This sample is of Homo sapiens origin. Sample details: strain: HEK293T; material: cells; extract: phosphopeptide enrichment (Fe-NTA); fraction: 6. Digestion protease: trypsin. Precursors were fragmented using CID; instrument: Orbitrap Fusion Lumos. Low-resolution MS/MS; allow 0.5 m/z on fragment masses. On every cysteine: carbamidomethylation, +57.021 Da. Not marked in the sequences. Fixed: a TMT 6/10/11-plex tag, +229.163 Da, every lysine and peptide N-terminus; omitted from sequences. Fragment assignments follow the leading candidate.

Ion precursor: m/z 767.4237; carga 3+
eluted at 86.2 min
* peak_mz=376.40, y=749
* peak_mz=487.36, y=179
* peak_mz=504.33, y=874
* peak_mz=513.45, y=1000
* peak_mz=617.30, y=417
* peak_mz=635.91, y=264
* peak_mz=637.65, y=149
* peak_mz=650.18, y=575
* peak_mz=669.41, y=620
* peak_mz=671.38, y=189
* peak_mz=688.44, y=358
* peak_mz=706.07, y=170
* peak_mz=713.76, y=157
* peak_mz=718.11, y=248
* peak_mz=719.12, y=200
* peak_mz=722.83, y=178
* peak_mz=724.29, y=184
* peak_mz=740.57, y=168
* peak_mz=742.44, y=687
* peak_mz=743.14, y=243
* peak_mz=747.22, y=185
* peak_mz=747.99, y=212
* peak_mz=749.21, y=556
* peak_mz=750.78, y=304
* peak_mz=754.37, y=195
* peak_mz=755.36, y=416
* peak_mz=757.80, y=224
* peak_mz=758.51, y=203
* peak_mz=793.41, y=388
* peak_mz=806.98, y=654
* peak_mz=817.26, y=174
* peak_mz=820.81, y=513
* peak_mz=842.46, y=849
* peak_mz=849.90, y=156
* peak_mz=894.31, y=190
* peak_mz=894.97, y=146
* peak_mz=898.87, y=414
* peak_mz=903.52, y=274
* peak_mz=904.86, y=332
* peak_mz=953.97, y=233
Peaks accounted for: [(376.40, "y1 +K"), (504.33, "y2 +Q"), (617.30, "y3 +L"), (688.44, "y4 +A"), (650.18, "y9++"), (894.31, "y13++"), (513.45, "b3 +LGL"), (742.44, "b11++"), (806.98, "b12++ +E"), (842.46, "b13++ +A"), (898.87, "b14++ +L"), (487.36, "y2-NH3"), (671.38, "y4-NH3"), (903.52, "b7-H3PO4"), (669.41, "b10-H2O++"), (793.41, "b13-H3PO4++"), (849.90, "b14-H3PO4++")]
Candidate: LGLPPLT[+79.9663]PEQQEALQK
Conf.: 99%
Modifications: phosphorylation on T7 | Chemical formula: C95[13C]8H173N22[15N]2O32P | Calculated monoisotopic mass: 2299.2594 Da | Precursor error: -4.4 ppm | Matched intensity: 60% | Cleavages seen: 7 of 15 | Source protein: Poly(U)-binding-splicing factor PUF60 (PUF60, Q9UHX1) | Protein positions: 54-69 | Protein's organism: Homo sapiens | Precursor neutral mass: 2299.249 Da